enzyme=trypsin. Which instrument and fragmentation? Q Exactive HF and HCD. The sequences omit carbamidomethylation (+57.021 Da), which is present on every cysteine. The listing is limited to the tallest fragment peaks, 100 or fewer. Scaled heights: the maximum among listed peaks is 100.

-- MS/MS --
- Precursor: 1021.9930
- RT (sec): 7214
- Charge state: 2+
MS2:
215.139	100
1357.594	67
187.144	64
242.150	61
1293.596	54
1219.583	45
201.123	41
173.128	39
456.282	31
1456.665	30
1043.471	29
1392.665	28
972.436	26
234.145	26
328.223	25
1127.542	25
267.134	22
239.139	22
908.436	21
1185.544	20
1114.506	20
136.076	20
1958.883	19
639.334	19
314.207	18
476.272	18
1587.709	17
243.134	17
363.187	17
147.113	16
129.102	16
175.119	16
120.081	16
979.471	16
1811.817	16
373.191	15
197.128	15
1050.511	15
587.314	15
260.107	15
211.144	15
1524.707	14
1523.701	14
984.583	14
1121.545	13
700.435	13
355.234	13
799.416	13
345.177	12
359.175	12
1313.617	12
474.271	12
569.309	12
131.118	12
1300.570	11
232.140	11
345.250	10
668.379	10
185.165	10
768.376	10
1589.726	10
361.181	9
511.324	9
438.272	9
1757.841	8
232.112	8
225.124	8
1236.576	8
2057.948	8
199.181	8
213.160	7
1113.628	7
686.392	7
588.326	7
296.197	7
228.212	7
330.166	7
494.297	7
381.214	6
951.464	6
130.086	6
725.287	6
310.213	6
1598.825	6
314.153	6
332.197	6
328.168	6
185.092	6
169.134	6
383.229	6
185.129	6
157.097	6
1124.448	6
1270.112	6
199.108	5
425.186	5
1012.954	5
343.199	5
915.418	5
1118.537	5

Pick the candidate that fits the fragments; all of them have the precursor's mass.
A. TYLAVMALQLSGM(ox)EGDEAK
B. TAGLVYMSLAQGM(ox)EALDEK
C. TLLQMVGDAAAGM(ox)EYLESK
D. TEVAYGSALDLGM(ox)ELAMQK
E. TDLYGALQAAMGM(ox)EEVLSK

C. Per candidate, the matched b and y ions number 2 for A, 2 for B, 19 for C, 2 for D and 4 for E.

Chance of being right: 99%
Identified fragments: y1-H2O 129.102, y1-NH3 130.086, imm. Y 136.076, y1 147.113, internal-VG 157.097, a2 187.144, b2-H2O 197.128, b2 215.139, internal-LE-H2O 225.124, internal-QM-CO 232.112, y2 234.145, internal-LQ 242.150, internal-LE 243.134, internal-QM 260.107, b3-H2O 310.213, b3 328.223, internal-LES 330.166, y3-H2O 345.177, internal-LLQ 355.234, internal-QMV 359.175, y3 363.187, internal-LQM 373.191, b4-H2O 438.272, b4 456.282, y4 476.272, b5-H2O 569.309, y5 639.334, b6-H2O 668.379, b6 686.392, y6 768.376, y8-CH4SO 908.436, y7 915.418, y8 972.436, y9-CH4SO 979.471, y9 1043.471, y10-CH4SO 1050.511, y10 1114.506, y11-CH4SO 1121.545, y11 1185.544, y12-CH4SO 1236.576, y13-CH4SO 1293.596, y12 1300.570, y13 1357.594, y14-CH4SO 1392.665, y14 1456.665, y15-CH4SO 1523.701, y15-CH4SO M+1 1524.707, y15 1587.709, y17-NH3 1811.817